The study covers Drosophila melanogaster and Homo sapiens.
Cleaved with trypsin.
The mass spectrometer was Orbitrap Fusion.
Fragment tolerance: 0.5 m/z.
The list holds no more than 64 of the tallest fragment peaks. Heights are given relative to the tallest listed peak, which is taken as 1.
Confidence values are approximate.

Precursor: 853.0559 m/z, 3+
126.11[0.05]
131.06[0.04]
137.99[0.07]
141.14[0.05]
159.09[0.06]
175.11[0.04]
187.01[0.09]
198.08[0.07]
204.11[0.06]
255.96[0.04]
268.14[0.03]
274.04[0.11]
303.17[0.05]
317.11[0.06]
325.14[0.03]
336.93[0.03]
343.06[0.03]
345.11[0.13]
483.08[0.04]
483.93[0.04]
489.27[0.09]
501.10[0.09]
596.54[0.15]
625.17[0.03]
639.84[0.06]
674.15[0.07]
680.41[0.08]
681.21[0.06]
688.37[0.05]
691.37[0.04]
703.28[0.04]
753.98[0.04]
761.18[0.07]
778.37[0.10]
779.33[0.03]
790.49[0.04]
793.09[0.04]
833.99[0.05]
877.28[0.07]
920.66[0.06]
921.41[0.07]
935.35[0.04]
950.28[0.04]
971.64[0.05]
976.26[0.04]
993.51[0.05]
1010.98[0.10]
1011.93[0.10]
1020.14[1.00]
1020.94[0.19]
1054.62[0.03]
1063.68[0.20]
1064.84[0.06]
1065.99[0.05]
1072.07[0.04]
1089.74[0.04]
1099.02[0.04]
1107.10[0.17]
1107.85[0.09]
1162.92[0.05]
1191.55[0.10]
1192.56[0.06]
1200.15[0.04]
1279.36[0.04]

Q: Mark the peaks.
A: 175.11 y1 +R, 303.17 y2 +K, 489.27 y4 +SV, 691.37 y6 +SD, 778.37 y7 +S, 993.51 y9 +NT, 1191.55 y11 +PT, 596.54 y11++, 790.49 y15++, 833.99 y16++ +S, 971.64 y19++ +TSS, 1020.14 y20++ +P, 1063.68 y21++ +S, 1107.10 y22++ +S, 1200.15 y24++ +GE, 159.09 b2 +AS, 345.11 b4 +GE, 1279.36 b14, 1010.98 y20-H2O++, 198.08 b3-H2O, 501.10 b6-H2O, 131.06 a2, 779.33 y7 isotope, 1192.56 y11 isotope

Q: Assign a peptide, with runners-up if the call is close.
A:
1. ASGESSPTSSSSVDSPTNTSSDSVKR (0.99)

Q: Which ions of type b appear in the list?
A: b2, b4 and b14.

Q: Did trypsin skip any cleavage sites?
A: Missed cleavage count: 1; located after K25.

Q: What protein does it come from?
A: PH and SEC7 domain-containing protein (Efa6, E1JIT7, Drosophila melanogaster), residues 378 to 403.

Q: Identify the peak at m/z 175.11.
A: The peak at m/z 175.11 is the ion y1, which here means the last residue (R), charge 1+.